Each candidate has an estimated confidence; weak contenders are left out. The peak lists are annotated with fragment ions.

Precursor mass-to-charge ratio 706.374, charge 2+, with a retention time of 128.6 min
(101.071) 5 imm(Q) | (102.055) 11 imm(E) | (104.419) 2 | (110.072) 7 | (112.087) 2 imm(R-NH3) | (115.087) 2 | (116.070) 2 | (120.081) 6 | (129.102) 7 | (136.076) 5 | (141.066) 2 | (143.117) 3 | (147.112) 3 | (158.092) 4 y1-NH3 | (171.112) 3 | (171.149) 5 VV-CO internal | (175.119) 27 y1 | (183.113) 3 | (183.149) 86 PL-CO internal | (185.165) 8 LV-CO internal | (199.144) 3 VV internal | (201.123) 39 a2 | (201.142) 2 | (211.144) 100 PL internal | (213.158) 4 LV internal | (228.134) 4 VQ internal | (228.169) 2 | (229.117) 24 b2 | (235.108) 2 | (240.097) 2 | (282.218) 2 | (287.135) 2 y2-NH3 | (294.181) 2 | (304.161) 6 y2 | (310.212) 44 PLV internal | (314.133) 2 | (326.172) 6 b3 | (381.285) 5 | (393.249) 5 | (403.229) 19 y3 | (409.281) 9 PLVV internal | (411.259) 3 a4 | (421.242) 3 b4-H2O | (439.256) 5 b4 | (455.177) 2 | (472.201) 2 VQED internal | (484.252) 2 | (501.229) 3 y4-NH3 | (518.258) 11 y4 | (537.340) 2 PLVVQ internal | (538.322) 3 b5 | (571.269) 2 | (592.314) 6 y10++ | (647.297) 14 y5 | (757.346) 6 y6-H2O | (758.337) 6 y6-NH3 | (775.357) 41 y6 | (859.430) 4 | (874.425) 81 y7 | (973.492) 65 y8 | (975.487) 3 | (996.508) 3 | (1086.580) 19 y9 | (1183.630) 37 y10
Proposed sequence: VEPLVVQEDVER
How sure: very strong
Next best: none
Species: Bordetella bronchiseptica
Order not shown by the fragments: V1-E2

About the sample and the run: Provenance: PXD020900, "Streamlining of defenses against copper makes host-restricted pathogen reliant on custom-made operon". Sample origin: Bordetella bronchiseptica. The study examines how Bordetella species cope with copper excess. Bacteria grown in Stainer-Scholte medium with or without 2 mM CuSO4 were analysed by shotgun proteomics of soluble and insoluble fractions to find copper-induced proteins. Sample details: material: cells; medium: Stainer-Scholte medium. Proteins were proteolysed with trypsin. Source instrument: Q Exactive.